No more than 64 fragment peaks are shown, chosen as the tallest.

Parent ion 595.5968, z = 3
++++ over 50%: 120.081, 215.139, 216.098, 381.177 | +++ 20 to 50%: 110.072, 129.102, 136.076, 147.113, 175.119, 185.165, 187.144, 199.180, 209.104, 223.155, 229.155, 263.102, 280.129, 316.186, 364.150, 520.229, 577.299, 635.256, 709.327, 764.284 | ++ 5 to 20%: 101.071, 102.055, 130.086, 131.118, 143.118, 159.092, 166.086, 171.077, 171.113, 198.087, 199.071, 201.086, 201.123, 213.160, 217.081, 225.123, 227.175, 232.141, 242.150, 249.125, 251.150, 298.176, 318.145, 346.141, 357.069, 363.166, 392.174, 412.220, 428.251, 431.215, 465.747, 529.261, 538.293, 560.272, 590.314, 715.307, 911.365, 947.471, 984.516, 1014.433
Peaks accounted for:
- 175.119: y1
- 232.141: y2
- 392.174: y3
- 520.229: y4
- 635.256: y5
- 911.365: y7
- 213.160: b2
- 185.165: a2
- 101.071: immonium Q
- 102.055: immonium E
- 120.081: immonium F
Suggested sequence: VLAESESSAFEDQC[Carbamidomethyl]GR
ID confidence: confident
PTMs: carbamidomethylation on C14 | Formula: C72H113N21O30S | Calculated mass: 1783.7683 Da | Precursor mass error: +0.2 ppm | Share of listed intensity explained: 21% | Bonds covered: 7 of 15 | Neutral mass: 1783.769 Da

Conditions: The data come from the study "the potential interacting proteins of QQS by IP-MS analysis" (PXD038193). The sample originates from Arabidopsis thaliana. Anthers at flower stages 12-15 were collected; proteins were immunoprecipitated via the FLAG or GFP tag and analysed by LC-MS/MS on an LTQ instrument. Sample conditions: material: anthers; time: flower stage 12-15; genotype: QQS overexpression (35S:QQS-Flag); extract: anti-FLAG immunoprecipitation. Protease for the digest: trypsin. Acquisition details: instrument LTQ, fragmentation HCD.